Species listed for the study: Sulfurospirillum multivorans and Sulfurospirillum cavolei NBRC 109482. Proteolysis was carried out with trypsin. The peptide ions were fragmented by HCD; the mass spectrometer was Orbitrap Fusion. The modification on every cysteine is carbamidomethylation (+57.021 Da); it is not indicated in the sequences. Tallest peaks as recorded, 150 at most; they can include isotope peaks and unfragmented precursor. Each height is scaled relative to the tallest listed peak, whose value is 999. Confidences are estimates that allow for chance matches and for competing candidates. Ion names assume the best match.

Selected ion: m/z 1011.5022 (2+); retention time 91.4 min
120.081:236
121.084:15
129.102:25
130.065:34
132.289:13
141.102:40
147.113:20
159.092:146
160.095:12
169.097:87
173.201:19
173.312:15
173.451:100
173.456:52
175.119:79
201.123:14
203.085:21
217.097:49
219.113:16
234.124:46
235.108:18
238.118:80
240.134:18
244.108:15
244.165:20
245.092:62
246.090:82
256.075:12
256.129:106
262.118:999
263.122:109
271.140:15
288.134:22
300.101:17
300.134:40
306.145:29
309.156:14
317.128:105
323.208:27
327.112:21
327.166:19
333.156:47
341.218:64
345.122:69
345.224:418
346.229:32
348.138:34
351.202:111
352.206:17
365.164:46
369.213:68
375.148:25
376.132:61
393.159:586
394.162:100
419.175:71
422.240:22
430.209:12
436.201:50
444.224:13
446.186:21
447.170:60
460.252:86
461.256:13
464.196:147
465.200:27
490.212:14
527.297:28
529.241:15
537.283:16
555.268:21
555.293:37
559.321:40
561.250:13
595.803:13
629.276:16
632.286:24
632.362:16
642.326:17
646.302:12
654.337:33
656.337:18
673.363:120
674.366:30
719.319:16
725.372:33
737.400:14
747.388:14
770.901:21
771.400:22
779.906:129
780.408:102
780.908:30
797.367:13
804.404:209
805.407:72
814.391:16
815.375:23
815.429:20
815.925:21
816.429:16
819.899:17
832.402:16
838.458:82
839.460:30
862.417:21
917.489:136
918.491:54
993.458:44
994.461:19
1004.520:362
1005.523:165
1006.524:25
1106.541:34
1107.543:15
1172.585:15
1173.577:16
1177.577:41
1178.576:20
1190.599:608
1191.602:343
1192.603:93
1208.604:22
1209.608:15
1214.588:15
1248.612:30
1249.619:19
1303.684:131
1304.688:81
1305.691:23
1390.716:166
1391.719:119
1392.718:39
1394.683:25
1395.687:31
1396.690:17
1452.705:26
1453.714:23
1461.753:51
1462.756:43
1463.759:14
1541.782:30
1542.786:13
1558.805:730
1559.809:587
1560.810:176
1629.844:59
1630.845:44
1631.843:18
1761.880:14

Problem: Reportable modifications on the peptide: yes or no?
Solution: No, none.

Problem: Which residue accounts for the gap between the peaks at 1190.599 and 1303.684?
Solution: gap=113.085; residue=leucine or isoleucine (L/I); residue mass=113.084

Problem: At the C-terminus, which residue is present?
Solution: R, that is, arginine.

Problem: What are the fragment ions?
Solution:
m/z 175.119: y1
m/z 345.224: y3
m/z 460.252: y4
m/z 559.321: y5
m/z 673.363: y6
m/z 804.404: y7
m/z 917.489: y8
m/z 1004.520: y9
m/z 1190.599: y10
m/z 595.803: y10++
m/z 1303.684: y11
m/z 1390.716: y12
m/z 1461.753: y13
m/z 1558.805: y14
m/z 779.906: y14++
m/z 1629.844: y15
m/z 815.429: y15++
m/z 262.118: b2
m/z 393.159: b3
m/z 464.196: b4
m/z 561.250: b5
m/z 632.286: b6
m/z 719.319: b7
m/z 832.402: b8
m/z 656.337: y6-NH3
m/z 1172.585: y10-H2O
m/z 1173.577: y10-NH3
m/z 1541.782: y14-NH3
m/z 770.901: y14-H2O++
m/z 771.400: y14-NH3++
m/z 244.108: b2-H2O
m/z 245.092: b2-NH3
m/z 375.148: b3-H2O
m/z 376.132: b3-NH3
m/z 446.186: b4-H2O
m/z 447.170: b4-NH3
m/z 814.391: b8-H2O
m/z 815.375: b8-NH3
m/z 234.124: a2
m/z 365.164: a3
m/z 436.201: a4
m/z 141.102: AP-CO internal
m/z 169.097: AP internal
m/z 201.123: SI internal
m/z 203.085: MA internal
m/z 238.118: PAS-H2O internal
m/z 240.134: APA internal
m/z 246.090: NM internal
m/z 256.129: PAS internal
m/z 317.128: NMA internal
m/z 327.166: APAS internal
m/z 369.213: PASI internal
m/z 555.293: PASIW internal
m/z 642.326: PASIWS internal
m/z 120.081: Imm-F
m/z 159.092: Imm-W
m/z 121.084: Imm-F isotope
m/z 160.095: Imm-W isotope
m/z 263.122: b2 isotope
m/z 346.229: y3 isotope
m/z 394.162: b3 isotope
m/z 461.256: y4 isotope
m/z 465.200: b4 isotope
m/z 674.366: y6 isotope
m/z 780.408: y14++ isotope
m/z 780.908: y14++ 2nd isotope
m/z 805.407: y7 isotope
m/z 815.925: y15++ isotope
m/z 816.429: y15++ 2nd isotope
m/z 918.491: y8 isotope
m/z 1005.523: y9 isotope
m/z 1006.524: y9 2nd isotope
m/z 1191.602: y10 isotope
m/z 1192.603: y10 2nd isotope
m/z 1304.688: y11 isotope
m/z 1305.691: y11 2nd isotope
m/z 1391.719: y12 isotope
m/z 1392.718: y12 2nd isotope
m/z 1462.756: y13 isotope
m/z 1463.759: y13 2nd isotope
m/z 1542.786: y14-NH3 isotope
m/z 1559.809: y14 isotope
m/z 1560.810: y14 2nd isotope
m/z 1630.845: y15 isotope
m/z 1631.843: y15 2nd isotope

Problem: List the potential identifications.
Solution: FNMAPASIWSLMNVDGLR
Estimated confidence: very strong, 99%

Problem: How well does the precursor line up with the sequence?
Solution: Compared with the calculated m/z (1011.5004), the error amounts to +1.8 ppm.

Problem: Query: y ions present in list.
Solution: y1, y3, y4, y5, y6, y7, y8, y9, y10, y11, y12, y13, y14 and y15.